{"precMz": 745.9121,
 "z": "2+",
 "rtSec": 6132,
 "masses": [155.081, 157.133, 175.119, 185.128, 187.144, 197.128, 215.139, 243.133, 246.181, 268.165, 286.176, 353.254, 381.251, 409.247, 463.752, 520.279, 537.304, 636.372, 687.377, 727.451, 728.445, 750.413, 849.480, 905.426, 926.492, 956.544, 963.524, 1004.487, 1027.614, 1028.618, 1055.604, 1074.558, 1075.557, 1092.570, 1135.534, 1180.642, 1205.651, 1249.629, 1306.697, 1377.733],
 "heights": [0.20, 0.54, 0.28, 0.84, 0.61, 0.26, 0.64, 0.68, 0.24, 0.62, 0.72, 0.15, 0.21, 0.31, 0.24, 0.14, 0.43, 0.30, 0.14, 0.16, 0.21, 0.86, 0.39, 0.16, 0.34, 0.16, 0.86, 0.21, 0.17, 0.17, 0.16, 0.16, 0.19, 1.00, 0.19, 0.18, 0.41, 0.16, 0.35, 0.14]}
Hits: {"IATLENVNVQYVK": "99%"}
Modified residues: none; Chemical formula: C67H111N17O21; Monoisotopic mass: 1489.8140 Da; Error: -2.9 ppm; Source protein: Flagellar motor switch protein FliG (fliG, O66891); Species: Aquifex aeolicus; Observed mass: 1489.810 Da; Residues the ladder does not order: V12-K13
Interpreted peaks: 157.133 a2+; 185.128 b2+; 187.144 int TL-CO; 197.128 int TL-H2O; 215.139 int TL; 243.133 int LE; 246.181 y2+; 268.165 b3-H2O+; 286.176 b3+; 381.251 b4-H2O+; 409.247 y3+; 520.279 y4-NH3+; 537.304 y4+; 636.372 y5+; 750.413 y6+; 849.480 y7+; 963.524 y8+; 1074.558 y9-H2O+; 1075.557 y9-H2O+ isotope; 1092.570 y9+; 1205.651 y10+; 1306.697 y11+; 1377.733 y12+

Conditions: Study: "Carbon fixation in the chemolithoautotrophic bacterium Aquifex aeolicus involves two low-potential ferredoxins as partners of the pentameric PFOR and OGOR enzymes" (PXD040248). This one is from Aquifex aeolicus. Sample conditions: strain: VF5; material: cells; medium: SME mineral medium with thiosulfate under H2/CO2; time: late exponential phase; extract: total protein extract (5% SDS), S-Trap digestion. enzyme=trypsin. Spectra from Q Exactive, fragmentation method HCD.